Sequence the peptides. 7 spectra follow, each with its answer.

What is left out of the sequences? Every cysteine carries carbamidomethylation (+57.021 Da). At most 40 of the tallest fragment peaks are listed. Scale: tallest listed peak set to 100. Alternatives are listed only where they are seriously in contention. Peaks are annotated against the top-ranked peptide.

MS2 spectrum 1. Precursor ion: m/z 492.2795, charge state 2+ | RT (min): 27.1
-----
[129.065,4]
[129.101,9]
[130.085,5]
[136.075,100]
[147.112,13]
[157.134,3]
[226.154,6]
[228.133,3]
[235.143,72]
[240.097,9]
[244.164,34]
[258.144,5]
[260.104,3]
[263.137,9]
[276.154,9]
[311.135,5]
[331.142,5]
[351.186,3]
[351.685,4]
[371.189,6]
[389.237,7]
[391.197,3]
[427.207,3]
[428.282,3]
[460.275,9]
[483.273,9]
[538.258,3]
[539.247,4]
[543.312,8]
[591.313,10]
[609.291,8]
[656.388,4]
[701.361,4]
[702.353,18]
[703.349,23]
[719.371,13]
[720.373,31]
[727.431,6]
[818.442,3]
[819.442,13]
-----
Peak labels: 244.164 y2, 147.112 y1, 483.273 precursor-H2O++, 240.097 b2-NH3, 129.101 y1-H2O, 543.312 y5, 609.291 b6-H2O, 727.431 y7, 371.189 int. ALDA, 226.154 y2-H2O, 311.135 b3-NH3, 130.085 y1-NH3, 656.388 y6, 539.247 b5-NH3, 538.258 b5-H2O, 428.282 y4
ID: QQALDAIPK
Probability correct: 99%
PTMs: none; Calculated mass: 982.5447 Da; Species: Caenorhabditis elegans; Stretches of unproven order: A6-I7

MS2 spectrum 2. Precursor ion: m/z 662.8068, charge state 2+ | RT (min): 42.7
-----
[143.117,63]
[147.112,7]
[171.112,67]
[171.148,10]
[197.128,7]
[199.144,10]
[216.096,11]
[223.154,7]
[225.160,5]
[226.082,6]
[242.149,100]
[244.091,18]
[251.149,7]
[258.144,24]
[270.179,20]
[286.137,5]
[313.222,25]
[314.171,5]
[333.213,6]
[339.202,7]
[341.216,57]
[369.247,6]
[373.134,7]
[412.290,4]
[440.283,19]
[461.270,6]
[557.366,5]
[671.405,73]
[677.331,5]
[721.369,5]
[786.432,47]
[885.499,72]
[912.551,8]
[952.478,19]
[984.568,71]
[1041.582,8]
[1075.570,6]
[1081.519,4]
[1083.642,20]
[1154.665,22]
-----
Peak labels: 258.144 y2-H2O, 952.478 y8, 244.091 b2, 216.096 a2, 373.134 b3, 147.112 y1, 226.082 b2-H2O, 1081.519 y9
ID: NEEPFDFAVEK
Probability correct: 90%
PTMs: none; Calculated mass: 1323.5983 Da; Species: Caenorhabditis elegans; Stretches of unproven order: N1-E2, P4-E10

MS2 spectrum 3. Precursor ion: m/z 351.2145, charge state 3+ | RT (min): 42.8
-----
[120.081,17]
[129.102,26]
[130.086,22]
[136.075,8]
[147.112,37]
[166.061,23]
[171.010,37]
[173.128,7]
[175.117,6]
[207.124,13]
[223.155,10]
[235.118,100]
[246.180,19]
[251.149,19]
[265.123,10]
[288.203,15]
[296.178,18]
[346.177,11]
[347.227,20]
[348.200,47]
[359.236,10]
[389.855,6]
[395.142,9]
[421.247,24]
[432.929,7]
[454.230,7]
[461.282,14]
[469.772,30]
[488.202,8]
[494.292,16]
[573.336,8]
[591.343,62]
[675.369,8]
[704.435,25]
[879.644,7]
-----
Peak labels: 235.118 int. PH, 591.343 y5, 348.200 b3, 147.112 y1, 469.772 y8++, 129.102 y1-H2O, 704.435 y6, 421.247 y7++, 130.086 y1-NH3, 347.227 y3, 251.149 int. HL, 246.180 y2, 296.178 y5++, 120.081 imm F, 494.292 y4, 461.282 b4, 207.124 int. PH-CO, 223.155 int. HL-CO, 573.336 y5-H2O
ID: LPHLPFTVK
Probability correct: 99%
PTMs: none; Calculated mass: 1050.6226 Da; Species: Caenorhabditis elegans; Stretches of unproven order: none

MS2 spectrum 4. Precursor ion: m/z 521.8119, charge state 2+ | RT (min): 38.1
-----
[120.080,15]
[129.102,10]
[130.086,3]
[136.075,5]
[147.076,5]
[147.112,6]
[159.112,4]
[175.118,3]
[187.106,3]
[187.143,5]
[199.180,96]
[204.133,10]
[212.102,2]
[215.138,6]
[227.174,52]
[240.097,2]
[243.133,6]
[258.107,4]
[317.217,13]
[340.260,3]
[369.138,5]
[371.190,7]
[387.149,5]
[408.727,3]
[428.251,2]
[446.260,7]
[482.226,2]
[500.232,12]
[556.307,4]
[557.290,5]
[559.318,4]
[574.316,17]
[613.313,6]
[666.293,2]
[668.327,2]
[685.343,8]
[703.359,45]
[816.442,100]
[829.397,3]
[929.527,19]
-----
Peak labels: 816.442 y7, 199.180 a2, 227.174 b2, 703.359 y6, 929.527 y8, 574.316 y5, 317.217 y3, 500.232 int. IEQE, 129.102 y1-H2O, 204.133 y2, 685.343 y6-H2O, 446.260 y4, 371.190 int. IEQ, 243.133 int. IE, 215.138 int. IE-CO, 147.112 y1, 557.290 y5-NH3, 369.138 int. EQE-H2O, 387.149 int. EQE, 258.107 int. EQ, 556.307 y5-H2O, 408.727 y7++, 130.086 y1-NH3, 340.260 b3, 187.106 y2-NH3, 428.251 y4-H2O, 240.097 int. EQ-H2O
ID: LLIEQELGK
Probability correct: 99%
PTMs: none; Calculated mass: 1041.6070 Da; Species: Caenorhabditis elegans; Stretches of unproven order: none

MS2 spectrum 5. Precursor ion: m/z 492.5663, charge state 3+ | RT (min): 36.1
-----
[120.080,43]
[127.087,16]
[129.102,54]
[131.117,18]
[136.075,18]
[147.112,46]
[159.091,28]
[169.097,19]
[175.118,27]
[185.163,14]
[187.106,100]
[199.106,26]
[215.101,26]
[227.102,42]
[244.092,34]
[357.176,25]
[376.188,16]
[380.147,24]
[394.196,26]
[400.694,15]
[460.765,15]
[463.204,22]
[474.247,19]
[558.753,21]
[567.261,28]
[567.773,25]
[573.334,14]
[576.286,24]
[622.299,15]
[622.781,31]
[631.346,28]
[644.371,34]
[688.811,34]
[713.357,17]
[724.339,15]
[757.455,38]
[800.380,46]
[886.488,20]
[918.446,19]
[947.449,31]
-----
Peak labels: 187.106 a2, 800.380 y6, 120.080 imm F, 688.811 y10++, 244.092 int. DQ, 622.781 y9-NH3++, 947.449 y7, 567.261 y8++, 159.091 imm W, 175.118 y1, 215.101 b2, 357.176 y5++, 576.286 y4, 463.204 y3, 558.753 y8-NH3++, 713.357 y5, 622.299 y9-H2O++, 400.694 y6++
ID: VDQWFSHICQR
Probability correct: 99%
PTMs: only the fixed ones; Calculated mass: 1474.6776 Da; Species: Caenorhabditis elegans; Stretches of unproven order: C9-Q10

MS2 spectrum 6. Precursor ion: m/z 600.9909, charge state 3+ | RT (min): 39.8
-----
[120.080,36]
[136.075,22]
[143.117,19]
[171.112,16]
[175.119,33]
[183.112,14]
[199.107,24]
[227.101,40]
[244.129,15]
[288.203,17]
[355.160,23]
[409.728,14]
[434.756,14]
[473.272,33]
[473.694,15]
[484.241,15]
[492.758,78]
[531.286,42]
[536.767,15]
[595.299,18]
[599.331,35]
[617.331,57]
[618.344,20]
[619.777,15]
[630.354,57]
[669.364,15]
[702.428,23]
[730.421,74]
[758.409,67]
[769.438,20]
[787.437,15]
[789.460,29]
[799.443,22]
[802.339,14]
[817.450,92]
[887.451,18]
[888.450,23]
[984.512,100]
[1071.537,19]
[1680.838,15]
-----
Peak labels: 984.512 y8, 817.450 b7, 492.758 y8++, 730.421 b6, 758.409 y6, 617.331 b5, 630.354 y5, 531.286 y4, 227.101 int. PE, 599.331 b5-H2O, 175.119 y1, 789.460 a7, 199.107 int. PE-CO, 355.160 int. PEQ, 702.428 a6, 136.075 imm Y, 799.443 b7-H2O, 1071.537 y9, 887.451 y7, 288.203 y2, 484.241 y8-NH3++
ID: RLPYSLSPEQVNEIR
Probability correct: 99%
PTMs: none; Calculated mass: 1799.9530 Da; Species: Caenorhabditis elegans; Stretches of unproven order: R1-S5, N12-E13

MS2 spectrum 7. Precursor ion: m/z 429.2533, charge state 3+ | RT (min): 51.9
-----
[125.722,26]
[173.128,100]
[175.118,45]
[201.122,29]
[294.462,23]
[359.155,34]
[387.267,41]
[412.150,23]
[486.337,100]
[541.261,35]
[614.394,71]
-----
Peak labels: 486.337 y4, 173.128 a2, 614.394 y5, 175.118 y1, 387.267 y3, 541.261 b6-H2O, 359.155 int. ATDA, 201.122 b2
ID: TVATDALQVVLR
Probability correct: 90%
PTMs: none; Calculated mass: 1284.7402 Da; Stretches of unproven order: T1-V2, A3-L7, V10-L11

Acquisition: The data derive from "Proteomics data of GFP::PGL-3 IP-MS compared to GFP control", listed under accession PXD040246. Derived from Caenorhabditis elegans. Conditions of this sample: material: embryos; treatment: heat stress (26 °C); extract: GFP-Trap immunoprecipitation. Proteolysis was carried out with trypsin. Fragment spectra were generated by HCD and measured on Orbitrap Exploris 480.